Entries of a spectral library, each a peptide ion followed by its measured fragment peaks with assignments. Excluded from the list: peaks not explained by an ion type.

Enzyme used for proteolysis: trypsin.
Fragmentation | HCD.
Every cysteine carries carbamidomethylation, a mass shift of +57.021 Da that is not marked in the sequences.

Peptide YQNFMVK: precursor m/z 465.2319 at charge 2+
104.053 7 M immonium
120.081 16 F immonium
129.102 18 y1-H2O
130.086 10 y1-NH3
136.076 100 Y immonium
147.113 21 y1
246.182 7 y2
275.103 3 b2-NH3
292.130 4 b2
524.290 4 y4
638.335 12 y5
749.367 13 y6-NH3
766.393 7 y6
Certainty: 0.99